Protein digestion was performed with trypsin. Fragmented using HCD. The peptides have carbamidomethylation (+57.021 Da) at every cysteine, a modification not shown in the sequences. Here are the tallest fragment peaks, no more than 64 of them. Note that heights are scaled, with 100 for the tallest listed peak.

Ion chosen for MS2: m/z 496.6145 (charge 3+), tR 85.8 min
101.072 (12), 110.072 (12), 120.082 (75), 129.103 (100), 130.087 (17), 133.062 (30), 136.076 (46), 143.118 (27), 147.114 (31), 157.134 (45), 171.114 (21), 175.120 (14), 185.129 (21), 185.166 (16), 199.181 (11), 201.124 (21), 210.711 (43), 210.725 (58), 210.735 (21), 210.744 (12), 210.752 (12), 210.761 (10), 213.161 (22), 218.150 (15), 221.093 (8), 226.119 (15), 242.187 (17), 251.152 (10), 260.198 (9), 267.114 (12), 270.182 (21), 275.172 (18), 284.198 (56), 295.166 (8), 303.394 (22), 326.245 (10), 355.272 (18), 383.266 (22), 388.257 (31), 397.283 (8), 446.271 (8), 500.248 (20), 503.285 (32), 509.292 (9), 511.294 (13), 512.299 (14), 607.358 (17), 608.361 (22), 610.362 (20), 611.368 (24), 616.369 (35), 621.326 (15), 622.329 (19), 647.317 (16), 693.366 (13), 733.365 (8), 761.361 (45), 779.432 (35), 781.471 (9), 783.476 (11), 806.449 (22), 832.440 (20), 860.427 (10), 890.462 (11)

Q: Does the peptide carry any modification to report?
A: No reportable modification.

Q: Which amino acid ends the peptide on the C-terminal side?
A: Lysine (K)

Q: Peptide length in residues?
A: The peptide is 13 residues long.

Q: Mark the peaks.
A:
147.114: y1
218.150: y2
275.172: y3
388.257: y4
503.285: y5
616.369: y6
779.432: y7
242.187: b2
129.103: y1-18
130.087: y1-17
201.124: y2-17
890.462: y8-17
101.072: imm. Q
136.076: imm. Y

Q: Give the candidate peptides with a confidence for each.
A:
#1 LKNPQQYIDLGAK - 99%

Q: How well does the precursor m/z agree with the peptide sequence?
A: The calculated m/z comes out at 496.6121, for an error of +4.9 ppm.

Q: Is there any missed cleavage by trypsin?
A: Cleavage did not occur after K2; the total is 1.

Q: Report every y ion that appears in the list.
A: y1, y2, y3, y4, y5, y6 and y7.